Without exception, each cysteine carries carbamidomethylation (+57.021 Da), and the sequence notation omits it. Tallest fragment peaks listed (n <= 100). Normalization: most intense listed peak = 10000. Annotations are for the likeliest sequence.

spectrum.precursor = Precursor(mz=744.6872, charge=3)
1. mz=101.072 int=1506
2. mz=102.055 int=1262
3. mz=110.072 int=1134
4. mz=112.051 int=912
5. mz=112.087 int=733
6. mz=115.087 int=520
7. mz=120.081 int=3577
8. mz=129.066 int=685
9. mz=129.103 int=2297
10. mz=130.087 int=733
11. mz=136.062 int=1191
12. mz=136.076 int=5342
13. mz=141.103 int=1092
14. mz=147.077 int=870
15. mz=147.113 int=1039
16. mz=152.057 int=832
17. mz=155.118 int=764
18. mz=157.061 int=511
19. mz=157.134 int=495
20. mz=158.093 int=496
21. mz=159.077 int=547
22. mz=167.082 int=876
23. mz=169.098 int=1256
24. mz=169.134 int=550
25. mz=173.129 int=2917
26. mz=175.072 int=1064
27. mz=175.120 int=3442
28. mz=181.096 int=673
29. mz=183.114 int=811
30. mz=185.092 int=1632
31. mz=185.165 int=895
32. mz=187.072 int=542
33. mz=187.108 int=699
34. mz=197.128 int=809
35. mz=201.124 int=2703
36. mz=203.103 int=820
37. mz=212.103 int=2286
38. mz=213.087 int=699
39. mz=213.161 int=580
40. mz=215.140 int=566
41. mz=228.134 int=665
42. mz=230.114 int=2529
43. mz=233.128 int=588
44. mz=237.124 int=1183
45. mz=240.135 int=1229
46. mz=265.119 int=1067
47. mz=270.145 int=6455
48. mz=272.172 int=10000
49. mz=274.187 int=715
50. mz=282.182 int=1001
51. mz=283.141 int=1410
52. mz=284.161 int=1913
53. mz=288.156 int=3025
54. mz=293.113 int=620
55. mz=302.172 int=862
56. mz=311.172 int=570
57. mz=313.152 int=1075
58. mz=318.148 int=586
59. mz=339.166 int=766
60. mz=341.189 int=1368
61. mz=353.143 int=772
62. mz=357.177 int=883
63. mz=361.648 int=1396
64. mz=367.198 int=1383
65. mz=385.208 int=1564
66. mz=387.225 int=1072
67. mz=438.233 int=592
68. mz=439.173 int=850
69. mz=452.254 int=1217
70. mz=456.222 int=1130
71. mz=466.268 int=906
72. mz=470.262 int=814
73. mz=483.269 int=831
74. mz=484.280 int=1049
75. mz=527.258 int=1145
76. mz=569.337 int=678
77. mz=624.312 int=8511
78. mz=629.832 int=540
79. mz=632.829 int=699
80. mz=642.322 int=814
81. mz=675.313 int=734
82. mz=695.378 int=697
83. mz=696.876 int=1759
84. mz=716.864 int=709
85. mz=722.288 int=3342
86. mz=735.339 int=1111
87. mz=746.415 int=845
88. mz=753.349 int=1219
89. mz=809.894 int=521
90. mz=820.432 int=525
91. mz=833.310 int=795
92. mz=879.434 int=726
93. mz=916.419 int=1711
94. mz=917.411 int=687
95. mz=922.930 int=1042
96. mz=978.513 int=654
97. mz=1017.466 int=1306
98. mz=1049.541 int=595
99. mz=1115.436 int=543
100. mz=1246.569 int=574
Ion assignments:
175.120,y1
272.172,y2
439.173,y3
722.288,y6
361.648,y6^2
1115.436,y9
175.072,b2
288.156,b3
387.225,b4
158.093,y1-17
456.222,y4-98
527.258,y5-98
624.312,y6-98
753.349,y7-98
916.419,y8-98
1017.466,y9-98
1246.569,y11-98
157.061,b2-18
270.145,b3-18
147.077,a2
141.103,int. PA-28
159.077,int. AD-28
169.098,int. PA
173.129,int. SI-28
183.114,int. SI-18
185.092,int. TT-18
185.165,int. IV-28
187.072,int. AD
187.108,int. VS
197.128,int. IT-18
201.124,int. SI
203.103,int. TT
212.103,int. TQ-18
213.161,int. IV
215.140,int. IT
230.114,int. TQ
237.124,int. TY-28
265.119,int. TY
284.161,int. SIT-18
293.113,int. YE
302.172,int. SIT
101.072,imm Q
102.055,imm E
112.087,imm R-17
136.076,imm Y
First choice: SSIVSITTVTQTYEPADS[Phospho]PR, 99%
PTMs: phosphorylation on S18
Formula: C92H151N24O38P
Calculated mass: 2231.0359 Da
Precursor mass error: +1.7 ppm
Explained intensity: 62%
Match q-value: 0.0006
Source protein: Orotidine 5'-phosphate decarboxylase (pyr-4, P05035)
Taxon: Neurospora crassa
Precursor neutral mass: 2231.040 Da

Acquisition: This one is from Neurospora crassa. Experimental condition: strain: FGSC 2489; genotype: wild type; medium: Vogel's salts, pre-grown on 2% sucrose; treatment: cellobiose; dose: 0.5%; time: 2 minute; extract: IMAC phosphopeptide enrichment. Digestion protease: trypsin. Tandem mass spectra were obtained on Q Exactive.